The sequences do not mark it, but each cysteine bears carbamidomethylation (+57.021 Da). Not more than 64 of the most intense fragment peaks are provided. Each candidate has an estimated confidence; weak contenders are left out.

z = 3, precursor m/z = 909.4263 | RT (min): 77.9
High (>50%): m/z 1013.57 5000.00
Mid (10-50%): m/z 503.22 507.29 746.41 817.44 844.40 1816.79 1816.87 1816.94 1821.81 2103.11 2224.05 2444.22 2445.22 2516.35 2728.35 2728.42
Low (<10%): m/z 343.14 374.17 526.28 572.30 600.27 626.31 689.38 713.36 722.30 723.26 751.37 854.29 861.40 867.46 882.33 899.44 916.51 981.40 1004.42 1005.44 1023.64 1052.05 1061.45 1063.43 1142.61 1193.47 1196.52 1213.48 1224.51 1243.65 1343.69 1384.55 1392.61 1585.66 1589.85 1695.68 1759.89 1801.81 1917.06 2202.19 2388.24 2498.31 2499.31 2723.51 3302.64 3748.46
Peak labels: b3 at 374.17, b4 at 503.22, y11++ at 507.29, b5 at 600.27, y7 at 689.38, b6 at 713.36, int(PLMCGY) at 722.30, y8 at 746.41, y9 at 817.44, b7 at 844.40, y10 at 916.51, b8 at 1004.42, y11 at 1013.57, b9 at 1061.45, y12 at 1142.61, a10 at 1196.52, b10 at 1224.51, y13 at 1243.65, b11 at 1384.55, b14-H2O at 1695.68, y21 at 2224.05
Possible peptides:
1. MIEEPLMCGYCVTEPVAGSDVAGIK, almost certain
Precursor mass error: +3.6 ppm
Share of listed intensity explained: 40%
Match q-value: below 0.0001
Order not fixed by the main ion series: M1-E3, S19-K25

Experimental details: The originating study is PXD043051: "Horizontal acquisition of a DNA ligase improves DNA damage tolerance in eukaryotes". The biological source of the sample is Adineta vaga. The sample: material: whole animal soluble protein extract. Enzyme used for proteolysis: trypsin. Measurements were performed with timsTOF Pro as the instrument.